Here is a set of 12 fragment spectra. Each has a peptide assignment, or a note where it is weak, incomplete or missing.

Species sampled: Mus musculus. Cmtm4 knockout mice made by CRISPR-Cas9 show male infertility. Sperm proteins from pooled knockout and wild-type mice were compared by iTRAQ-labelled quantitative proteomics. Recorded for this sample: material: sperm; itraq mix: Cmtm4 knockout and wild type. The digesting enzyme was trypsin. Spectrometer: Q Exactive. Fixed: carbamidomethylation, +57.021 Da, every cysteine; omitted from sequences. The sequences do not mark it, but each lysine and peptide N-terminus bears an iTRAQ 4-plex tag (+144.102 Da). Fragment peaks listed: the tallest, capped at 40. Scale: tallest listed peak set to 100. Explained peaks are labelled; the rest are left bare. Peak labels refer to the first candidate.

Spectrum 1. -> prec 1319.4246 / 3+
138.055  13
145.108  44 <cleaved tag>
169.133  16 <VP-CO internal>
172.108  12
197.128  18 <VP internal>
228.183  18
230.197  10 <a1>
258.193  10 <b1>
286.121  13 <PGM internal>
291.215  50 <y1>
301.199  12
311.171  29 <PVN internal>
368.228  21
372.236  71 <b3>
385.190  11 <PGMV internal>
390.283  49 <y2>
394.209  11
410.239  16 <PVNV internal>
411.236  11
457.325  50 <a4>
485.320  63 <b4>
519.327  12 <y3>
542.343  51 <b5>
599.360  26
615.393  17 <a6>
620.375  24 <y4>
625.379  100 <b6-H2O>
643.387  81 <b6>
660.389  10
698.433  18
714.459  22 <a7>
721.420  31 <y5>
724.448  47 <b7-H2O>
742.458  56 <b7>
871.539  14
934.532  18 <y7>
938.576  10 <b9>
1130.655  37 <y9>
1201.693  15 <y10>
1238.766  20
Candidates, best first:
1. IGGIGTVPVGRVETGVLKPGMVVTFAPVNVTTEVK selected as M+2 (90%)
Modifications: only the fixed ones | Matched intensity: 84% | Cleavages seen: 15 of 34 | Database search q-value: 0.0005 | Source protein: Elongation factor 1-alpha 1 (Eef1a1, P10126) | Organism: Mus musculus

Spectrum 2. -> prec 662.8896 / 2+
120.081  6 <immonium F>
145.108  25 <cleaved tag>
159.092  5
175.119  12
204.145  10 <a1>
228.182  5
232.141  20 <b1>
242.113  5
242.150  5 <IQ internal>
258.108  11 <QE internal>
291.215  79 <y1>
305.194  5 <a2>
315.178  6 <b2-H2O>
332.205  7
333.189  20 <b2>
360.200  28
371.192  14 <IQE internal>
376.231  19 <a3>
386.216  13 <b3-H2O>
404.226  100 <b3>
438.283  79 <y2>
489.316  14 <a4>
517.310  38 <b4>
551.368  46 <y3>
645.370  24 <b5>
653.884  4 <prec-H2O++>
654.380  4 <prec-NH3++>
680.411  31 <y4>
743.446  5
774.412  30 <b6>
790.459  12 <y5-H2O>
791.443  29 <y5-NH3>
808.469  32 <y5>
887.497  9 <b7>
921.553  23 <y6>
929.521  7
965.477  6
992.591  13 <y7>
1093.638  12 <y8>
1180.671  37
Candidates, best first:
1. STAIQELFK (99%)
Modifications: only the fixed ones | Precursor mass error: +0.3 ppm | Matched intensity: 86% | Cleavages seen: 8 of 8 | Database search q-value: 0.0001

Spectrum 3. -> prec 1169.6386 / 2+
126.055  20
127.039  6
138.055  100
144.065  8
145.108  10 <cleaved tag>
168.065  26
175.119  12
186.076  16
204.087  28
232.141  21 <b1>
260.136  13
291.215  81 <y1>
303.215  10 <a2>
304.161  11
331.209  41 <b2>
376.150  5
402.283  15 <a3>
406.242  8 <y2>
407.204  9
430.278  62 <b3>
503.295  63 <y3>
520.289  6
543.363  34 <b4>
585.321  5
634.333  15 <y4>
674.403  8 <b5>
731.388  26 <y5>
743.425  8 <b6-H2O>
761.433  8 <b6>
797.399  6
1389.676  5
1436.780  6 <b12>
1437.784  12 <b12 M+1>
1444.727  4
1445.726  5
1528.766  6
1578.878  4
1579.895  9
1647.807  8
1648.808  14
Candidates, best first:
1. SVVLMSHLGRPDGIPMPDK selected as M+1 (99%)
Modifications: only the fixed ones | Matched intensity: 57% | Cleavages seen: 12 of 18 | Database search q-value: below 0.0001 | Source protein: Phosphoglycerate kinase 2 (Pgk2, P09041) | Organism: Mus musculus

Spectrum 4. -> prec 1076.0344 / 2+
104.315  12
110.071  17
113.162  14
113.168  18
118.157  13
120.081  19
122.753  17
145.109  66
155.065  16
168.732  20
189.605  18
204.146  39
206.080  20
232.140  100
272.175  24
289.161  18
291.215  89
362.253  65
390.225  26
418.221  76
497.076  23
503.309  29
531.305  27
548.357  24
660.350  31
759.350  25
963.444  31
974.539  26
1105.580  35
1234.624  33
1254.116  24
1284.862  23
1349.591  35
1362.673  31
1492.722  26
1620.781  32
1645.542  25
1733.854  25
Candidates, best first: unknown

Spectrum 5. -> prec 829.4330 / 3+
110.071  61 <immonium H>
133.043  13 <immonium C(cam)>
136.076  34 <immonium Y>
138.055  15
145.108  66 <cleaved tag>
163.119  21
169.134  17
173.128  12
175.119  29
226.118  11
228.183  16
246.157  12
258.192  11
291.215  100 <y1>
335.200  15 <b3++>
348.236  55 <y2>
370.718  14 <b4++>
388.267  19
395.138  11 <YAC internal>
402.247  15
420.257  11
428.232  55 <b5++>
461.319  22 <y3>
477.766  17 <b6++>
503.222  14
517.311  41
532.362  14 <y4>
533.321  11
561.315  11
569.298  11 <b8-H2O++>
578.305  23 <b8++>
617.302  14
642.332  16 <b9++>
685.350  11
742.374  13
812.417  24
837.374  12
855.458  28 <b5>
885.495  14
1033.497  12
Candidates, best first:
1. KDHADVSNQLYACYAIGK selected as M+1 (90%)
2. KDHADVSNQLYCAYAIGK selected as M+1 (5%)
Modifications: only the fixed ones | Matched intensity: 60% | Cleavages seen: 10 of 17 | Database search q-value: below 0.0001 | Source protein: V-type proton ATPase subunit B, brain isoform (Atp6v1b2, P62814) | Organism: Mus musculus

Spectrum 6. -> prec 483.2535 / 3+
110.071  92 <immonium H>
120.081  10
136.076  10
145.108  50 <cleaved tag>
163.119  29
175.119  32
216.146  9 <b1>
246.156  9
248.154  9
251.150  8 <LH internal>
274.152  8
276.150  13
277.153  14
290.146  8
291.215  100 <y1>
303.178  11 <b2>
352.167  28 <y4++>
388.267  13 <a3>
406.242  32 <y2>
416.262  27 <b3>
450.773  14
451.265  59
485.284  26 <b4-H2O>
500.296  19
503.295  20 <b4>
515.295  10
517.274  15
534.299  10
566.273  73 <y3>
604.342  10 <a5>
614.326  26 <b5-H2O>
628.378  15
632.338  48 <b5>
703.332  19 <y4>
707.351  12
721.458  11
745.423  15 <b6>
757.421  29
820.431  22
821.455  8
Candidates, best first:
1. ASLSELHCDK (99%)
Modifications: only the fixed ones | Precursor mass error: +0.4 ppm | Matched intensity: 62% | Cleavages seen: 9 of 9 | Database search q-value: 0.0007

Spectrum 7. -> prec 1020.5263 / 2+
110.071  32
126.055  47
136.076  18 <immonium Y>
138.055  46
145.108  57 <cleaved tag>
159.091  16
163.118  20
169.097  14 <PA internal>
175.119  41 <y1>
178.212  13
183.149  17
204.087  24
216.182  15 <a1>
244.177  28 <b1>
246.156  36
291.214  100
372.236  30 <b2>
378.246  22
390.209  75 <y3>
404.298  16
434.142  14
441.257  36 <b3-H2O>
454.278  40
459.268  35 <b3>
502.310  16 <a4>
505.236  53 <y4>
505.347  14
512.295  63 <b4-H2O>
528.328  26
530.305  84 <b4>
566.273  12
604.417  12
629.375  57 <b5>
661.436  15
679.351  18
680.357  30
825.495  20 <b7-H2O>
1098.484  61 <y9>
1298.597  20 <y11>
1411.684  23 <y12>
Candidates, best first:
1. VQSAVITVPAYFN[Deamidated]DSQR (98%)
Modifications: deamidation on N13 | Precursor mass error: -3.2 ppm | Matched intensity: 57% | Cleavages seen: 10 of 16 | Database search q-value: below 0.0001

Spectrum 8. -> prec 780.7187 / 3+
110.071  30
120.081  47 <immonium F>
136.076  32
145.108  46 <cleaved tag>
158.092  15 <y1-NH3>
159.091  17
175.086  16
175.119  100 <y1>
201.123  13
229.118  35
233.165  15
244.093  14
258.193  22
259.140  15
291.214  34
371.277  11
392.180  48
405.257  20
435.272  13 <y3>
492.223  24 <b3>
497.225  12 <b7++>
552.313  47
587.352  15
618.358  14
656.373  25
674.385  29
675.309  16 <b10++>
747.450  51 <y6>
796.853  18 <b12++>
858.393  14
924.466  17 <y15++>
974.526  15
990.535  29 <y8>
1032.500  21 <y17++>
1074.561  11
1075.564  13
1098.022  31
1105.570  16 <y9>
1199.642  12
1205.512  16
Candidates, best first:
1. MTDTERDQIDQDAQIFIR selected as M+1 (90%)
Modifications: only the fixed ones | Matched intensity: 43% | Cleavages seen: 8 of 17 | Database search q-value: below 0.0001 | Source protein: Syntaxin-18 (Stx18, Q8VDS8) | Organism: Mus musculus

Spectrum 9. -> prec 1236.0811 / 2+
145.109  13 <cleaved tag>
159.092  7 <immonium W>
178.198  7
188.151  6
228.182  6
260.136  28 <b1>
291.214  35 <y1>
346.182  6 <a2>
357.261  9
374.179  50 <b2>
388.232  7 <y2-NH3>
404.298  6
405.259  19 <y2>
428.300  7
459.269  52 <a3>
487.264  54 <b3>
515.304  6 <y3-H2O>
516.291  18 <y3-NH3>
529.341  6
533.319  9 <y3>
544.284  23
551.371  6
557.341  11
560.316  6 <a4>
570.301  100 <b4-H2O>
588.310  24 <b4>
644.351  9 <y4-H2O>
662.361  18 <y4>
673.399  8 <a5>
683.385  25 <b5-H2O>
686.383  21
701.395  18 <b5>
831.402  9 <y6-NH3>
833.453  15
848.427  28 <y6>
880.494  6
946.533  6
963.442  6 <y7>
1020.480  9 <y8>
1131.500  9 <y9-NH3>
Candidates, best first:
1. DNLTLWTSDMQGDGEEQNK selected as M+2 (99%)
Modifications: only the fixed ones | Matched intensity: 81% | Cleavages seen: 12 of 18 | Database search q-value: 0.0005 | Source protein: 14-3-3 protein epsilon (Ywhae, P62259) | Organism: Mus musculus

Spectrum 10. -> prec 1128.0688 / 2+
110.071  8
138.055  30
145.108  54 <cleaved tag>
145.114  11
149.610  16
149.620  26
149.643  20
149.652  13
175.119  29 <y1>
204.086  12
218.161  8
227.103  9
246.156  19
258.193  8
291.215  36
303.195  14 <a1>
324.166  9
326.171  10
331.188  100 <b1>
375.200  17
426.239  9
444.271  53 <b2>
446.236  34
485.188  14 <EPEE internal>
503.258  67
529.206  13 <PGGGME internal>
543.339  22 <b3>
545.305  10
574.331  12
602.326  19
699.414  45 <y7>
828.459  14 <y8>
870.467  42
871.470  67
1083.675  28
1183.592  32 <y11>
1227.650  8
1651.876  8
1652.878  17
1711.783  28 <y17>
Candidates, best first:
1. WIVPGGGMEPEEEPSVAAVR selected as M+1 (90%)
Modifications: only the fixed ones | Matched intensity: 42% | Cleavages seen: 7 of 19 | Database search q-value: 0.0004

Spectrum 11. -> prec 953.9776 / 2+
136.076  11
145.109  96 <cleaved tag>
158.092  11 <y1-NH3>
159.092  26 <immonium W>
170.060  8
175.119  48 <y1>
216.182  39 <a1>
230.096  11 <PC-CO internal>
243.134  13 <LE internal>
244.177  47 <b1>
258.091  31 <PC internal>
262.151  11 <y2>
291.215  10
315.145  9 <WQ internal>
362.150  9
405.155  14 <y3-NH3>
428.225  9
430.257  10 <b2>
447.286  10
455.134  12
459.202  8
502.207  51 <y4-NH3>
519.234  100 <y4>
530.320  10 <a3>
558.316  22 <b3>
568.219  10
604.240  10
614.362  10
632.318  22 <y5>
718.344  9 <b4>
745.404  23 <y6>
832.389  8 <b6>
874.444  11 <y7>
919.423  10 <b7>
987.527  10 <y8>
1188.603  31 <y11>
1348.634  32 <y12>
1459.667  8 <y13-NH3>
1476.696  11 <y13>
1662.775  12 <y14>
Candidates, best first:
1. VWQCGGSLEIIPCSR selected as M+1 (99%)
Modifications: only the fixed ones | Matched intensity: 87% | Cleavages seen: 12 of 14 | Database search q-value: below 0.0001 | Source protein: Polypeptide N-acetylgalactosaminyltransferase 2 (Galnt2, Q6PB93) | Organism: Mus musculus

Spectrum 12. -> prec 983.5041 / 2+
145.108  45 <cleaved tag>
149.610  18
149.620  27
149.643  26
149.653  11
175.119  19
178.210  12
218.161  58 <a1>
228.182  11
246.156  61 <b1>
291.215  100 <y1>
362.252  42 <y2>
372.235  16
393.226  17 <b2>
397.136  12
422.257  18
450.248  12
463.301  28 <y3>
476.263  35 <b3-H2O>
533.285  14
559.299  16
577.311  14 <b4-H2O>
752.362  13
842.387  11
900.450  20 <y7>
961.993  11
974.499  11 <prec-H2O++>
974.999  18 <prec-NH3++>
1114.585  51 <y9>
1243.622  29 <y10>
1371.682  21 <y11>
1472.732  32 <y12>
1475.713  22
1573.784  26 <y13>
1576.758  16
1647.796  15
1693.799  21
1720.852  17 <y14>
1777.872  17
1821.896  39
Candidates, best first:
1. TFTTQETITNAETAK and a sodium ion in place of a proton (+21.982 Da), position not fixed by the fragments (90%)